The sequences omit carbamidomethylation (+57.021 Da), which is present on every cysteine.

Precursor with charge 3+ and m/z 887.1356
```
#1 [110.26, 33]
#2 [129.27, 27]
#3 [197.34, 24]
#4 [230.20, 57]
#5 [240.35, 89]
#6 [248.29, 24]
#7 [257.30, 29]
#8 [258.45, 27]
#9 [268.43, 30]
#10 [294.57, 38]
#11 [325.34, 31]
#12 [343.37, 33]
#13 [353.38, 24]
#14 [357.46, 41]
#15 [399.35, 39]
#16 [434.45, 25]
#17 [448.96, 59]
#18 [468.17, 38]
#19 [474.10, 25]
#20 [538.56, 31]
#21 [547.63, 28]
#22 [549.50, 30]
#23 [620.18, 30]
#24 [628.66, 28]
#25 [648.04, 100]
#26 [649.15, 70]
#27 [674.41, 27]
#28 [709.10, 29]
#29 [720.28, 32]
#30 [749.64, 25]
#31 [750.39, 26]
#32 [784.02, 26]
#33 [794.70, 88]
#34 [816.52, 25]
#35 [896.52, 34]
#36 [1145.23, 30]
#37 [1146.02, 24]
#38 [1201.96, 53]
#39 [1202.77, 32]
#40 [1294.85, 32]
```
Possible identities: {"QQLDSTIGIHPVCAEIFTTLSVTK with an M+1 precursor": "75%", "Q(deam)QLDSTIGIHPVCAEIFTTLSVTK": "5%"}
Neutral mass: 2658.385 Da (M+1 peak)
Peak labels under the best match: 110.26 is Imm-H; 129.27 is b2 2+ or y1-H2O; 248.29 is y2; 257.30 is b2; 434.45 is y4; 448.96 is y8 2+; 547.63 is b10 2+ or y5; 749.64 is y7; 816.52 is b15-H2O 2+; 896.52 is y8; 1145.23 is y21 2+; 1201.96 is y22 2+

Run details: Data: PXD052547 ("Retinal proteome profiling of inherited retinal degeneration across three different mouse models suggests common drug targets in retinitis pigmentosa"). The sample comes from Mus musculus. Sample details: material: retina; genotype: RhoP23H/WT heterozygous; health: retinitis pigmentosa model (autosomal dominant). Proteins were proteolysed with trypsin. Data were collected with HCD fragmentation on Orbitrap Fusion Lumos. Fragment masses are of low resolution, good to about 0.5 m/z.